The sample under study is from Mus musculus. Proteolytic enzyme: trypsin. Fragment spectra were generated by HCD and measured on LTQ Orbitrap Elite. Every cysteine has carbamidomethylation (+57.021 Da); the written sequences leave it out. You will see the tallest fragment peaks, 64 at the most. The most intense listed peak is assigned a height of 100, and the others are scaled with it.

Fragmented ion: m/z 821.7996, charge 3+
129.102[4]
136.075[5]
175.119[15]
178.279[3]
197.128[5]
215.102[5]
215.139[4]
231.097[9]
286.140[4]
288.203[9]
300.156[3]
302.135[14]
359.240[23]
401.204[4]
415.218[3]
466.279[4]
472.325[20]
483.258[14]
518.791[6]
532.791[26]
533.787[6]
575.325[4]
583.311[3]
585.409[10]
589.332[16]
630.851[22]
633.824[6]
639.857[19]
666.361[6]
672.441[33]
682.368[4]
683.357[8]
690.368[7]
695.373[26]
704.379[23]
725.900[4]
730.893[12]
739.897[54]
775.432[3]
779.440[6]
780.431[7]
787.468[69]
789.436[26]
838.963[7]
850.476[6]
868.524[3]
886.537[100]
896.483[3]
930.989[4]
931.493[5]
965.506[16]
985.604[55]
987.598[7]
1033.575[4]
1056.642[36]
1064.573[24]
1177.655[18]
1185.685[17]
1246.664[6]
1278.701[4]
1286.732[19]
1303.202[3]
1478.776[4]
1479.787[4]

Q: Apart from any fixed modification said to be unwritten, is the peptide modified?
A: No reportable modification.

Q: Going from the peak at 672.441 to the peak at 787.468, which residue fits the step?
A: Measured gap 115.027 versus residue mass 115.027: a match to aspartate (D).

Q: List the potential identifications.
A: {"TKVHAELADVLTEAVVDSILAIR": "very strong, 99%"}

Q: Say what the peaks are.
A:
175.12: y1
197.13: int(LT-H2O)
215.10: int(DV)
215.14: int(LT)
231.10: int(TE)
286.14: int(ADV)
288.20: y2
300.16: int(LAD)
302.14: int(TEA)
359.24: y3
401.20: int(TEAV)
415.22: int(LTEA)
466.28: b4
472.33: y4
483.26: b9++
532.79: b10++
585.41: y5
589.33: b11++
630.85: b12-H2O++
639.86: b12++
666.36: b6
672.44: y6
695.37: b13-H2O++
704.38: b13++
730.89: b14-H2O++
739.90: b14++
779.44: b7
780.43: b15-H2O++
787.47: y7
789.44: b15++
838.96: b16++
850.48: b8
868.52: y8-H2O
886.54: y8
896.48: b17++
930.99: b18-H2O++
931.49: b18-H2O++ M+1
965.51: b9
985.60: y9
1056.64: y10
1064.57: b10
1177.66: b11
1185.69: y11
1278.70: b12
1286.73: y12
1478.78: b14
1479.79: b14 M+1

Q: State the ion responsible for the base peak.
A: That peak, m/z 886.537, is y8: the last 8 residues (VDSILAIR), charge 1+.

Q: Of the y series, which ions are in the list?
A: y1, y2, y3, y4, y5, y6, y7, y8, y9, y10, y11 and y12.